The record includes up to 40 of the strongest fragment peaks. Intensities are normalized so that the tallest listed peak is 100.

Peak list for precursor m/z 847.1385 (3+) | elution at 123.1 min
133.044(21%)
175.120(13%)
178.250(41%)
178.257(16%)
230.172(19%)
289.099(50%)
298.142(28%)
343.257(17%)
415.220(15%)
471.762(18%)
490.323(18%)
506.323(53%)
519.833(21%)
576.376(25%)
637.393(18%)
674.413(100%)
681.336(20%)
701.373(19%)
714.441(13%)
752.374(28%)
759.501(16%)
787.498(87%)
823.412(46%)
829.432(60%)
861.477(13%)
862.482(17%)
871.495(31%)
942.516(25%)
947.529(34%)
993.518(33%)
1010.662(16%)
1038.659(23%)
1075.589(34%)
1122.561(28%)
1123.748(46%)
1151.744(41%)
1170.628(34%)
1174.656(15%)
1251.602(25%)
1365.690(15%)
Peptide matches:
* [TMT6plex]-STGPEQIVEIANTVSFFGGK[TMT6plex], fairly high
Modified residues: a TMT 6/10/11-plex tag on the N-terminus and a TMT 6/10/11-plex tag on K20 | Molecular formula: C109[13C]8H185N25[15N]2O35 | Monoisotopic mass: 2538.3735 Da | Precursor mass error: +7.9 ppm | Share of listed intensity explained: 19% | Cleavages seen: 7 of 19 | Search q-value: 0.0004 | Protein's organism: Desulfitobacterium hafniense | Precursor neutral mass: 2538.394 Da | Order not fixed by the main ion series: S1-E5, V8-E9, I10-V14, S15-F16, G18-K20
Ion assignments:
133.044(21%) ?
175.120(13%) ?
178.250(41%) ?
178.257(16%) ?
230.172(19%) intact tag
289.099(50%) ?
298.142(28%) ?
343.257(17%) ?
415.220(15%) ?
471.762(18%) ?
490.323(18%) y3
506.323(53%) ?
519.833(21%) ?
576.376(25%) ?
637.393(18%) y4
674.413(100%) ?
681.336(20%) ?
701.373(19%) b5
714.441(13%) ?
752.374(28%) ?
759.501(16%) ?
787.498(87%) ?
823.412(46%) ?
829.432(60%) b6
861.477(13%) ?
862.482(17%) ?
871.495(31%) y6
942.516(25%) b7
947.529(34%) ?
993.518(33%) ?
1010.662(16%) ?
1038.659(23%) ?
1075.589(34%) ?
1122.561(28%) ?
1123.748(46%) ?
1151.744(41%) ?
1170.628(34%) b9
1174.656(15%) ?
1251.602(25%) ?
1365.690(15%) ?
Likely co-fragmented peptide: [TMT6plex]-LYPAIC[Carbamidomethyl]QVLEEGIAANGTSFR [z=3] - y1 175.120, b2 506.323, b4 674.413, y6 681.336, y7 752.374, b5 787.498, y8 823.412, b6 947.529, y10 993.518, b7 1075.589, y11 1122.561, b8 1174.656, y12 1251.602

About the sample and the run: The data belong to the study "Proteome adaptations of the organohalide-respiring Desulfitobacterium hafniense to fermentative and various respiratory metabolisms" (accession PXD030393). The sample was obtained from Desulfitobacterium hafniense DCB-2. Peptides were produced with trypsin as the protease. Acquisition details: instrument Orbitrap Fusion Lumos, fragmentation HCD.